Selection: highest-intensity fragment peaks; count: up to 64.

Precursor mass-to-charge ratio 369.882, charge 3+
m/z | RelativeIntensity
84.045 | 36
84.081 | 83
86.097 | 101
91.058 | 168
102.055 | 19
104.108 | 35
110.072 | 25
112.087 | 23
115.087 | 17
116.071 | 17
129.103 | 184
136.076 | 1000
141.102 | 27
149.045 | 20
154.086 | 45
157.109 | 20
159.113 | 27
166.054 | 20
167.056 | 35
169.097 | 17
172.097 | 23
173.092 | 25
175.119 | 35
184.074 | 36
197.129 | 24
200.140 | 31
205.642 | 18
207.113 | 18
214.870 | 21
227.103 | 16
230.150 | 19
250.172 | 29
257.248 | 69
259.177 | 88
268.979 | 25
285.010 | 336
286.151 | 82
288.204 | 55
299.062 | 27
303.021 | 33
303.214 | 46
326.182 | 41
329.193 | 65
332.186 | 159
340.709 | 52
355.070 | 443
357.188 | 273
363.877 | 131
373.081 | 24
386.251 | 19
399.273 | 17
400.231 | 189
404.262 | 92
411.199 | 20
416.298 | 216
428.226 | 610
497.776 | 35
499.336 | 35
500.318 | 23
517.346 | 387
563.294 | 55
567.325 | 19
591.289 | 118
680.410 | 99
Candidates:
1. REAAYTKRL | 99%
Molecular formula: C48H82N16O14
Monoisotopic mass: 1106.6196 Da
Share of listed intensity explained: 64%
Source protein: Thymidine kinase, cytosolic (TK1, P04183)
Residues: 158-166
Ion assignments: 84.045 [imm E-H2O], 84.081 [imm K-NH3], 86.097 [imm L/I], 102.055 [imm E], 112.087 [imm R-NH3], 136.076 [imm Y], 200.140 [y3-NH3(2+)], 230.150 [internal-TK], 250.172 [y4-H2O(2+)], 259.177 [y4(2+)], 286.151 [b2], 288.204 [y2], 329.193 [a3], 340.709 [y5(2+)], 357.188 [b3], 363.877 [precursor-H2O(3+)], 386.251 [internal-TKR], 399.273 [y3-NH3], 400.231 [a4], 411.199 [b4-NH3], 416.298 [y3], 428.226 [b4], 499.336 [y4-H2O], 500.318 [y4-NH3], 517.346 [y4], 563.294 [a5], 591.289 [b5], 680.410 [y5]

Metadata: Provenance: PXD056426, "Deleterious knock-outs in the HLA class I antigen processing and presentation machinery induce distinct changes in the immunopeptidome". The sample derives from Homo sapiens. The sample: strain: HAP1; material: cultured cells; extract: HLA class I immunopeptides (W6/32 immunoprecipitation). The peptides under study were measured in the absence of a protease digestion step. Spectra were acquired by HCD fragmentation; the instrument was Q Exactive HF.